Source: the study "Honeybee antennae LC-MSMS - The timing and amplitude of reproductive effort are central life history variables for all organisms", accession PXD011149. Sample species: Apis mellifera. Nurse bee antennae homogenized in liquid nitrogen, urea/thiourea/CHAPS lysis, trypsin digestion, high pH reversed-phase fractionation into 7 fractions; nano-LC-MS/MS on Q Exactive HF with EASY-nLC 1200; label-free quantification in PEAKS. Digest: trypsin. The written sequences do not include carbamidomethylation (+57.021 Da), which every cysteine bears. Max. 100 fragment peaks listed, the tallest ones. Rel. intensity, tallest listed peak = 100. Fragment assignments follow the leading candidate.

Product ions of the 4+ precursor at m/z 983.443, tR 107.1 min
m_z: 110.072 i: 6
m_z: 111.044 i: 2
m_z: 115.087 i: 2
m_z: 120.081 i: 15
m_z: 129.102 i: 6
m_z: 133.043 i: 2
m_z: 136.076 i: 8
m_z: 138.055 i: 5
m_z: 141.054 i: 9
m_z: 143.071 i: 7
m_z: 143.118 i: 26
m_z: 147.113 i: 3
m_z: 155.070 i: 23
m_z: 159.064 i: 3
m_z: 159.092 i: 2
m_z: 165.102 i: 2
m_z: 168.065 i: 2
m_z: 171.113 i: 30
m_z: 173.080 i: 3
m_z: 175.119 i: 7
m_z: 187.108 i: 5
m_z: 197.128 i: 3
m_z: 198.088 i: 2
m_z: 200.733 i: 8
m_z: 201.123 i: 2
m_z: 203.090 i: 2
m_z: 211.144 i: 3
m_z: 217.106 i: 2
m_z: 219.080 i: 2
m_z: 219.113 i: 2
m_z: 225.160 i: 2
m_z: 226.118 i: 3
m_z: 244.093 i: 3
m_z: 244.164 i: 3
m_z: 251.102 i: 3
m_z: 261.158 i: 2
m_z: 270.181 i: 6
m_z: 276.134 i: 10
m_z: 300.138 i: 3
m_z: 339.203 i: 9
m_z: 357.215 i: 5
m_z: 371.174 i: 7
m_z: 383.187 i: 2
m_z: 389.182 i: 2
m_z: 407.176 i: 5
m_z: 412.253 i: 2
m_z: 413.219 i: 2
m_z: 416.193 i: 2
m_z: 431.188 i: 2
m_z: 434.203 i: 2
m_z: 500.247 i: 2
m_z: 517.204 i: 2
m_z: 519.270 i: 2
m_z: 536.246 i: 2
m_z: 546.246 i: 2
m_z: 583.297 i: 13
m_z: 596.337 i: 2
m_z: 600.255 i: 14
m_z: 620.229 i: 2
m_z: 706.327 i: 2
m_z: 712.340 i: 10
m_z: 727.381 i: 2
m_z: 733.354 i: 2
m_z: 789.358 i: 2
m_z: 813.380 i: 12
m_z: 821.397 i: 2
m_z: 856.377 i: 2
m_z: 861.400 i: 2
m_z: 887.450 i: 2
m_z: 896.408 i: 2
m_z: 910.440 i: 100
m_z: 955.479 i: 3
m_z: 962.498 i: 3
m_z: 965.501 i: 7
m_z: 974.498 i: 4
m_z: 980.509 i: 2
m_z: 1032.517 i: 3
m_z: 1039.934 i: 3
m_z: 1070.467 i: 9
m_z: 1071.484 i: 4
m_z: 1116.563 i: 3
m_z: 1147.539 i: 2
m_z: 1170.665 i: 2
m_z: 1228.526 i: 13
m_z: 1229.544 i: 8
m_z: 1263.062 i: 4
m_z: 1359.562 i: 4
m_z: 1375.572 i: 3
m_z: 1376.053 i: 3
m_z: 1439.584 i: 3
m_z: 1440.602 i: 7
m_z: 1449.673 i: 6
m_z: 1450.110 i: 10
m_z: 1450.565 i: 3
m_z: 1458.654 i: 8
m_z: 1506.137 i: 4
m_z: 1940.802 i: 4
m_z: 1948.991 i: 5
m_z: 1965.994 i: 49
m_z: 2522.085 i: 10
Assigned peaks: y1+ = 175.119 | y4+ = 583.297 | y5+ = 712.340 | y6+ = 813.380 | y7+ = 910.440 | y8+ = 1070.467 | y10+ = 1228.526 | y11+ = 1359.562 | y12+ = 1458.654 | y16+ = 1940.802 | b2+ = 171.113 | b3+ = 270.181 | b4+ = 357.215 | y25-NH3++ = 1440.602 | b4-H2O+ = 339.203 | a2+ = 143.118 | internal VS = 187.108 | internal SM = 219.080 | internal QD = 244.093 | internal FQ = 276.134 | internal VMGT = 389.182 | internal MFQ = 407.176 | internal FQSA = 434.203 | immonium H = 110.072 | immonium F = 120.081 | immonium C(cam) = 133.043
Peptide: AVVSMFQSAIMQDSGSTIHHETDVMGTCPTEFNFR
Chance of being right: 90%
Chemical formula: C167H256N46O56S4; Protein's organism: Apis mellifera